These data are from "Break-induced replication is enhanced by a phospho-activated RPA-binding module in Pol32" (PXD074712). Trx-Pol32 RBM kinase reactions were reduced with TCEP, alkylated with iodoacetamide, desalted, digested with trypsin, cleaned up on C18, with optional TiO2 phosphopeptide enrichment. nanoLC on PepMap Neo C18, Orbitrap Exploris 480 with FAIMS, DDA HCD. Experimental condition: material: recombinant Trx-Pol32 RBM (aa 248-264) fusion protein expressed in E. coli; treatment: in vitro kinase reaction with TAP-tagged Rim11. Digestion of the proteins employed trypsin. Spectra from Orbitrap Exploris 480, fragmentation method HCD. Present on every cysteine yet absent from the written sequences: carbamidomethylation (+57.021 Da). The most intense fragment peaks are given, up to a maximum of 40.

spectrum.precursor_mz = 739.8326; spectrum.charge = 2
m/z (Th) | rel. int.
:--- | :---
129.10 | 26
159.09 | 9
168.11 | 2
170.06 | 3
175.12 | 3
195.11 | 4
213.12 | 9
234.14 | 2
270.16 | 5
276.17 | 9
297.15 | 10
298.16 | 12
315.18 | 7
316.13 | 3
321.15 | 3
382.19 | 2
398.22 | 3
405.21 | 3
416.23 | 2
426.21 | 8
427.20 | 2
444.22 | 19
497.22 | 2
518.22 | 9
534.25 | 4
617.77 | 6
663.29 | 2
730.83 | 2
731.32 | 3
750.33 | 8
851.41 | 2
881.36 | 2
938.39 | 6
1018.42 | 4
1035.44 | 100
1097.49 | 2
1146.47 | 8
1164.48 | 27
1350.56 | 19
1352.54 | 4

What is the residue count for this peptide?
Length: 12 residues.

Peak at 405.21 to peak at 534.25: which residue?
The distance between the peaks is 129.04, which fits the residue mass of glutamate (E), 129.04.

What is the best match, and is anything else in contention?
KWEPGM[Oxidation]AEEETR
Conf.: high, 99%

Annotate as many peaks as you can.
y1 175.12 | y2 276.17 | y3 405.21 | y4 534.25 | y5 663.29 | y7 881.36 | y8 938.39 | y9 1035.44 | y9^2+ 518.22 | y10 1164.48 | y11 1350.56 | b2 315.18 | b3 444.22 | y9-17 1018.42 | y10-18 1146.47 | b2-17 298.16 | b3-18 426.21 | b3-17 427.20 | a3 416.23 | prec-18^2+ 730.83 | prec-17^2+ 731.32 | internal WE 316.13 | imm(W) 159.09

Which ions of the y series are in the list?
y1, y2, y3, y4, y5, y7, y8, y9, y10 and y11.

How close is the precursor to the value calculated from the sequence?
The computed m/z is 739.8326; the error is therefore -0.1 ppm.